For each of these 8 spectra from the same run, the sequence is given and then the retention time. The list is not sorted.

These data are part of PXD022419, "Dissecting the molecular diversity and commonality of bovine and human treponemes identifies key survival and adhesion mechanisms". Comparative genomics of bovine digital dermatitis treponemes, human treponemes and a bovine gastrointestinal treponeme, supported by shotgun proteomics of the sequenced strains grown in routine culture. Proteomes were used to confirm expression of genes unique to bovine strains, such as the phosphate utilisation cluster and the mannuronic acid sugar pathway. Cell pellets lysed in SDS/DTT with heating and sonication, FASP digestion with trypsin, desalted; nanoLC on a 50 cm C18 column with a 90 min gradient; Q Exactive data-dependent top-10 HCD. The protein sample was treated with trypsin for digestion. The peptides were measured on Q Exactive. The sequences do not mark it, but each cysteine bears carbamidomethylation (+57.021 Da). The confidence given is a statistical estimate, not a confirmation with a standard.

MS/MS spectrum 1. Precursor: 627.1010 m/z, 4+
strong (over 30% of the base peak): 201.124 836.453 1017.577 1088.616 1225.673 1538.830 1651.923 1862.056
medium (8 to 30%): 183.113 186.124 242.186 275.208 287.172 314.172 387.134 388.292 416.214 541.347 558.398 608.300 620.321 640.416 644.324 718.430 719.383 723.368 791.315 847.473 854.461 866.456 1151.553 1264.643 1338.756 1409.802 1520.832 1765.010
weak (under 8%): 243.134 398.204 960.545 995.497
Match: EVTGKEPLIEAIHAGLECGIIKK (high, 99%)
Annotation: 1225.673 is y11 | 1088.616 is y10 | 1862.056 is y17 | 1017.577 is y9 | 836.453 is b8-H2O | 1538.830 is y14 | 201.124 is a2 | 1651.923 is y15 | 1409.802 is y13 | 1520.832 is y14-H2O | 416.214 is TGKE internal | 723.368 is b7-H2O | 275.208 is y2 | 1338.756 is y12 | 388.292 is y3 | 854.461 is b8 | 558.398 is y5 | 287.172 is TGK internal | 847.473 is y7 | 718.430 is y6 | 1765.010 is y16 | 186.124 is GK internal | 644.324 is b6 | 242.186 is IK internal | 314.172 is IEA internal | 243.134 is IE internal
Elution time: 57.6 minutes

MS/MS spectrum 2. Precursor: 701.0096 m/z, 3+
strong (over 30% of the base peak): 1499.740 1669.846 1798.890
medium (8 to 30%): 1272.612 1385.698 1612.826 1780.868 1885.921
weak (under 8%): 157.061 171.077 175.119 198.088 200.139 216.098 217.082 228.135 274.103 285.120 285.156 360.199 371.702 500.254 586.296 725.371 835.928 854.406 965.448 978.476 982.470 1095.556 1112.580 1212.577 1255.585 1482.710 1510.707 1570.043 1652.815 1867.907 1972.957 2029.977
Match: AGSSEGLNICIQERPENAR (high, 99%)
Annotation: 1669.846 is y14 | 1499.740 is y12 | 1798.890 is y15 | 1612.826 is y13 | 1272.612 is y10 | 1885.921 is y16 | 1385.698 is y11 | 1780.868 is y15-H2O | 1255.585 is y10-NH3 | 1972.957 is y17 | 586.296 is y5 | 1652.815 is y14-NH3 | 982.470 is y8-NH3 | 1482.710 is y12-NH3 | 2029.977 is y18 | 1112.580 is y9 | 1095.556 is y9-NH3 | 175.119 is y1 | 360.199 is y3 | 854.406 is y7-NH3 | 1867.907 is y16-H2O | 217.082 is SE internal | 500.254 is y8++ | 1212.577 is b12-H2O | 198.088 is b3-H2O | 285.120 is b4-H2O | 371.702 is y6++ | 216.098 is b3 | 285.156 is GLN internal | 725.371 is y6-NH3 | 978.476 is y17-NH3++ | 274.103 is SEG internal | 228.135 is LN internal | 200.139 is LN-CO internal
Elution time: 38.8 minutes

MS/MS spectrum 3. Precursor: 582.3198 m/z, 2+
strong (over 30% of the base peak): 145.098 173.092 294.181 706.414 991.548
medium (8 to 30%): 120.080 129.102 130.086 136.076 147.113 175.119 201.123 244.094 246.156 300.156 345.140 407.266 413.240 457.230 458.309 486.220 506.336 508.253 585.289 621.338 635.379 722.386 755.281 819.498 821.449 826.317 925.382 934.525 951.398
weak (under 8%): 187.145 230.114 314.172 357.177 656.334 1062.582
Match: TAGDLAEVIFK (high, 99%)
Annotation: 145.098 is a2 | 991.548 is y9 | 706.414 is y6 | 173.092 is b2 | 294.181 is y2 | 819.498 is y7 | 120.080 is immonium F | 407.266 is y3 | 506.336 is y4 | 635.379 is y5 | 129.102 is y1-H2O | 300.156 is DLA internal | 147.113 is y1 | 934.525 is y8 | 244.094 is AGD internal | 413.240 is LAEV internal | 130.086 is y1-NH3 | 345.140 is b4 | 314.172 is LAE internal | 1062.582 is y10 | 357.177 is AGDL internal | 230.114 is b3
Elution time: 61.0 minutes

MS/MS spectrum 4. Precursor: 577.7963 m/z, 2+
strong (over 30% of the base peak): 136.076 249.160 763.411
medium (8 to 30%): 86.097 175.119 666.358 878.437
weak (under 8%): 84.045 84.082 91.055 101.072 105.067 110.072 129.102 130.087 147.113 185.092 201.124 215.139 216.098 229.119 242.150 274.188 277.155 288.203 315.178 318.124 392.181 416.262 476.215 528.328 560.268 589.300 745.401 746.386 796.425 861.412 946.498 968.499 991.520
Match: YIDPSYQIR (high, 99%)
Annotation: 763.411 is y6 | 136.076 is immonium Y | 249.160 is a2 | 86.097 is immonium L/I | 878.437 is y7 | 666.358 is y5 | 175.119 is y1 | 746.386 is y6-NH3 | 277.155 is b2 | 476.215 is PSYQ internal | 229.119 is ID internal | 185.092 is PS internal | 416.262 is y3 | 201.124 is ID-CO internal | 745.401 is y6-H2O | 84.045 is immonium Q-NH3 | 589.300 is PSYQI internal | 991.520 is y8 | 392.181 is b3 | 861.412 is y7-NH3 | 242.150 is QI internal | 288.203 is y2 | 101.072 is immonium Q
Elution time: 40.9 minutes

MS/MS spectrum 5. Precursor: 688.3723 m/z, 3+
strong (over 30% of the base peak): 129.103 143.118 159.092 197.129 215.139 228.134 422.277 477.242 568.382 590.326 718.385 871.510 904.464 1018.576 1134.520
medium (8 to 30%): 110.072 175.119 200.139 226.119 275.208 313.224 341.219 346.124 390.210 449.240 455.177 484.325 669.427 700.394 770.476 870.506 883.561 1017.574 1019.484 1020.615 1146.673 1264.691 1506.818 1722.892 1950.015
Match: IGGITDELDEHLTTPPVKK (high, 99%)
Annotation: 568.382 is y5 | 129.103 is y1-H2O | 228.134 is b3 | 143.118 is a2 | 422.277 is PPVK internal | 1722.892 is y15 | 341.219 is b4 | 313.224 is a4 | 770.476 is y7 | 1950.015 is y18 | 883.561 is y8 | 275.208 is y2 | 1020.615 is y9 | 110.072 is immonium H | 346.124 is TDE internal | 669.427 is y6 | 1506.818 is y13 | 1264.691 is y11 | 200.139 is a3
Probably co-isolated: EIDDWQLSSQR (2+, m/z 688.83): 175.119 is y1 | 390.210 is y3 | 477.242 is y4 | 590.326 is y5 | 718.385 is y6 | 904.464 is y7 | 1019.484 is y8 | 1134.520 is y9
Elution time: 46.2 minutes

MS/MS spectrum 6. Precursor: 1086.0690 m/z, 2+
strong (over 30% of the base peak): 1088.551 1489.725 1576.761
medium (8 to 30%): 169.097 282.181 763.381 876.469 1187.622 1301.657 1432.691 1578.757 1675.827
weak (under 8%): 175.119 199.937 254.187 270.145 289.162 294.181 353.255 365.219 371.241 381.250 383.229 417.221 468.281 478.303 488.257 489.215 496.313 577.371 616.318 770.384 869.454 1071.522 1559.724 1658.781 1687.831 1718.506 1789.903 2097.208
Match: LTPALVSGMNVPDIFQAQNR (high, 99%)
Annotation: 1088.551 is y9 | 1576.761 is y14 | 1489.725 is y13 | 876.469 is y7 | 1301.657 is y11 | 1675.827 is y15 | 282.181 is PAL internal | 169.097 is PA internal | 1187.622 is y10 | 1432.691 is y12 | 763.381 is y6 | 381.250 is PALV internal | 488.257 is y4 | 383.229 is b4 | 1071.522 is y9-NH3 | 616.318 is y5 | 1559.724 is y14-NH3 | 577.371 is b6-H2O | 496.313 is b5 | 270.145 is TPA internal | 478.303 is b5-H2O | 1658.781 is y15-NH3 | 289.162 is y2 | 468.281 is PALVS internal | 365.219 is b4-H2O | 175.119 is y1 | 417.221 is y3 | 294.181 is b3-H2O
Elution time: 71.2 minutes

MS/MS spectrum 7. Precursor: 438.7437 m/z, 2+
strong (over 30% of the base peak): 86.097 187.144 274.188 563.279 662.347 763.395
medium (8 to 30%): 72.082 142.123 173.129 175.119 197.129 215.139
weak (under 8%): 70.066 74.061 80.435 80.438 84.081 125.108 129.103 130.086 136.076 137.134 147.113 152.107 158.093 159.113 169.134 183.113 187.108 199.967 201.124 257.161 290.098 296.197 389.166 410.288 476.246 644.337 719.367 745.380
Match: ITVSSDVR (high, 99%)
Annotation: 86.097 is immonium L/I | 274.188 is y2 | 662.347 is y6 | 563.279 is y5 | 763.395 is y7 | 187.144 is a2 | 72.082 is immonium V | 215.139 is b2 | 197.129 is b2-H2O | 173.129 is TV-CO internal | 175.119 is y1 | 476.246 is y4 | 296.197 is b3-H2O | 290.098 is SSD internal | 389.166 is VSSD internal | 201.124 is TV internal | 257.161 is y2-NH3 | 187.108 is VS internal | 74.061 is immonium T | 159.113 is VS-CO internal | 745.380 is y7-H2O | 644.337 is y6-H2O | 158.093 is y1-NH3 | 183.113 is TV-H2O internal
Elution time: 26.2 minutes

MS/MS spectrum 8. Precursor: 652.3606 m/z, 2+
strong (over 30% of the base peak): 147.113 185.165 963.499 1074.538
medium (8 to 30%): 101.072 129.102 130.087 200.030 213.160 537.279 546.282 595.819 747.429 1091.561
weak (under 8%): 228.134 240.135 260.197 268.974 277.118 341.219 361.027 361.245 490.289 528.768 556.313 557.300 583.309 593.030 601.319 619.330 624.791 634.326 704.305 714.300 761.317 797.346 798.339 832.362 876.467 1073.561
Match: LVQSEKEETIK (high, 99%)
Annotation: 1074.538 is y9-NH3 | 963.499 is y8 | 185.165 is a2 | 147.113 is y1 | 101.072 is immonium Q | 130.087 is y1-NH3 | 129.102 is y1-H2O | 1091.561 is y9 | 546.282 is y9++ | 595.819 is y10++ | 537.279 is y9-H2O++ | 213.160 is b2 | 747.429 is y6 | 876.467 is y7 | 619.330 is y5 | 490.289 is y4 | 1073.561 is y9-H2O | 341.219 is b3 | 228.134 is VQ internal | 601.319 is y5-H2O | 260.197 is y2 | 557.300 is b5 | 361.245 is y3
Elution time: 20.0 minutes